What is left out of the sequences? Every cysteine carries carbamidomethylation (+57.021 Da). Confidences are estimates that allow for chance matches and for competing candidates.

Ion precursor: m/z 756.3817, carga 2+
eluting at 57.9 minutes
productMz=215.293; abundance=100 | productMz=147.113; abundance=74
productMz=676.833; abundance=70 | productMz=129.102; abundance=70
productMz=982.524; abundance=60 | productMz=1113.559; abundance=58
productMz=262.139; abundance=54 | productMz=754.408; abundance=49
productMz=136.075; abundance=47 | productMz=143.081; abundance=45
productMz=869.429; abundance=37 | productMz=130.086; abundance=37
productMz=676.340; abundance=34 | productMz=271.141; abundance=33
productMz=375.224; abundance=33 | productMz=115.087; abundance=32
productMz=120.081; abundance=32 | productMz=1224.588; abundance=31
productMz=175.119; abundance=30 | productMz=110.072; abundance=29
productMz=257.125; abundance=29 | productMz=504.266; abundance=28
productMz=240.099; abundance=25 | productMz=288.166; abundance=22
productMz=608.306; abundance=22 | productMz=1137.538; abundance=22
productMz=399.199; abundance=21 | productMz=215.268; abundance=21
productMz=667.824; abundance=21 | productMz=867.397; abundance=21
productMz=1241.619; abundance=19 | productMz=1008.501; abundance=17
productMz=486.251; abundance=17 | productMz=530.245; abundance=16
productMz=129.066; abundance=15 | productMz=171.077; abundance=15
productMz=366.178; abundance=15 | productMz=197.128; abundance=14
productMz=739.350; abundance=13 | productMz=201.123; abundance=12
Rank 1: AAQQMLDHLELDK
Confidence in the match: 0.99
Competing matches: none in contention
Monoisotopic mass: 1510.7450 Da; Precursor mass error: +2.6 ppm; Cleavages seen: 10 of 12; Neutral mass: 1510.749 Da; Residues the ladder does not order: H8-L9
Identified fragments:
ion	m/z
Imm-H	110.07
a2	115.09
y1-H2O	129.10
y1-NH3	130.09
b2	143.08
y1	147.11
int. QQ	257.13
y2	262.14
b3	271.14
int. LDH	366.18
y3	375.22
b4	399.20
y4-H2O	486.25
y4	504.27
b5	530.25
y11-H2O++	676.34
y11-NH3++	676.83
y6	754.41
y7	869.43
y8	982.52
b9	1008.50
y9	1113.56
b10	1137.54
y10-NH3	1224.59
y10	1241.62

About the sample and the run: Protein cleavage by trypsin. Instrument: Q Exactive HF-X (fragmentation by HCD).